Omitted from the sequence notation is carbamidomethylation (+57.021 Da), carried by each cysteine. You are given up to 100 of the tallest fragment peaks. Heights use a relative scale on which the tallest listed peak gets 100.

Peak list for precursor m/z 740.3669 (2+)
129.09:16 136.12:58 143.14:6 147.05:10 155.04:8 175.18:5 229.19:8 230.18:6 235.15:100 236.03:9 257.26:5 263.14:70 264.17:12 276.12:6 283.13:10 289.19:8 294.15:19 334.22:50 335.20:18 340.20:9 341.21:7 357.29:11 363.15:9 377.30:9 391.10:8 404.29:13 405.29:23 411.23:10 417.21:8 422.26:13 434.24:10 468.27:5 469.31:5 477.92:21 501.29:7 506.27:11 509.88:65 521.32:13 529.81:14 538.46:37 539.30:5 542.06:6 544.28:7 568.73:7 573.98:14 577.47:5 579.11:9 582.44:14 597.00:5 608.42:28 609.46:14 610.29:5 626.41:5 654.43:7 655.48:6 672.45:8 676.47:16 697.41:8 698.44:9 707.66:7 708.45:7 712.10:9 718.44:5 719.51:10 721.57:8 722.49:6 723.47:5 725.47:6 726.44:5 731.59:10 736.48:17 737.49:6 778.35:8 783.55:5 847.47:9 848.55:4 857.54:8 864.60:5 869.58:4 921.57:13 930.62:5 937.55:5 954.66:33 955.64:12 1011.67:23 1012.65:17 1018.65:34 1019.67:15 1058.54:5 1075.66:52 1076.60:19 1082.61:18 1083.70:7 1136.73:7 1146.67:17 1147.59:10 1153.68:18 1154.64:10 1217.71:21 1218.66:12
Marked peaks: 294.15 is y_2 +M(ox)K | 422.26 is y_3 +Q | 521.32 is y_4 +V | 608.42 is y_5 +S | 736.48 is y_6 +Q | 864.60 is y_7 +Q | 921.57 is y_8 +G | 1018.65 is y_9 +P | 509.88 is y_9²⁺ | 1075.66 is y_10 +G | 538.46 is y_10²⁺ | 1146.67 is y_11 +A | 573.98 is y_11²⁺ | 1217.71 is y_12 +A | 263.14 is b_2 +YV | 334.22 is b_3 +A | 405.29 is b_4 +A | 404.29 is y_3-H2O | 718.44 is y_6-H2O | 847.47 is y_7-NH3 | 235.15 is a_2 | 377.30 is a_4 | 731.59 is precursor-H2O²⁺ | 609.46 is y_5 isotope | 737.49 is y_6 isotope | 848.55 is y_7-NH3 isotope | 1019.67 is y_9 isotope | 1076.60 is y_10 isotope | 1147.59 is y_11 isotope | 1218.66 is y_12 isotope
Best candidate: YVAAGPGQQSVQM(ox)K (prob. 0.99)
Theoretical neutral mass: 1478.7188 Da
Precursor error: +0.3 ppm
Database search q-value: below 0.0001
Species: Toxoplasma gondii
Order not fixed by the main ion series: Y1-V2, M13-K14

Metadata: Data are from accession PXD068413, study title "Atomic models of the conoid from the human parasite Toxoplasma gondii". The sample material stems from Toxoplasma gondii. Proteins were proteolysed with trypsin. Mass spectrometer used: Orbitrap Eclipse. Expect fragment mass errors of up to 0.5 m/z.